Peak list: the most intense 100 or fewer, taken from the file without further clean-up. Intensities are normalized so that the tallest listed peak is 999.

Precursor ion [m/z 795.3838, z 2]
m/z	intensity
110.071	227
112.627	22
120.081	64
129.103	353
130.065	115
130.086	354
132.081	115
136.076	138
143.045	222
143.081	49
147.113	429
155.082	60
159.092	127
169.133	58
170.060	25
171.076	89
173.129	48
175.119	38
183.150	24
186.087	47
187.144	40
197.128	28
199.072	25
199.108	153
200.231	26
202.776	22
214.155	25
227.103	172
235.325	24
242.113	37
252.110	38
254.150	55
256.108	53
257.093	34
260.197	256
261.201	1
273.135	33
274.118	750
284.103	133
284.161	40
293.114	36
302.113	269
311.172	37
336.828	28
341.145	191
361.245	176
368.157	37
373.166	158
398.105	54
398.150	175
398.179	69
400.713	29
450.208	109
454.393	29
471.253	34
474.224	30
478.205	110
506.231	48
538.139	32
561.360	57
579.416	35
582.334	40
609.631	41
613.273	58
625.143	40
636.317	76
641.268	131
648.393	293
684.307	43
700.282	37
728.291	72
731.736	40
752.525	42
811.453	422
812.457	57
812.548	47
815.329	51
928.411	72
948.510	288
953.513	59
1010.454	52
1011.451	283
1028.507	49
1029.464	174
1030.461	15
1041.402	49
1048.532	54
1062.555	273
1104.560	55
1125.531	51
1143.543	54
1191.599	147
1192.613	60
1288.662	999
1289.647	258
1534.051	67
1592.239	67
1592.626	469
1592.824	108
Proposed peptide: DWPENHYSSLTLK (99%)
Precursor mass error: +0.6 ppm; Cleavages seen: 10 of 12; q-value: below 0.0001; Protein: Aha1_N domain-containing protein (G4V7D8); Residues: 283-295; Organism: Schistosoma mansoni; Residues the ladder does not order: D1-W2, S9-L10
Assigned peaks: 147.113 = y1, 260.197 = y2, 361.245 = y3, 561.360 = y5, 648.393 = y6, 811.453 = y7, 948.510 = y8, 1062.555 = y9, 1191.599 = y10, 1288.662 = y11, 302.113 = b2, 129.103 = y1-H2O, 130.086 = y1-NH3, 636.317 = y11-NH3^2+, 284.103 = b2-H2O, 274.118 = a2, 199.108 = int. PE-CO, 227.103 = int. PE, 252.110 = int. NH, 341.145 = int. PEN, 478.205 = int. PENH, 641.268 = int. PENHY, 110.071 = imm H, 136.076 = imm Y, 159.092 = imm W, 261.201 = y2 M+1, 812.457 = y7 M+1, 1192.613 = y10 M+1

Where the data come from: The sample was prepared from Schistosoma mansoni. Sample details: material: esophageal fragment; time: adult, 45 days after mouse infection. Protease: trypsin.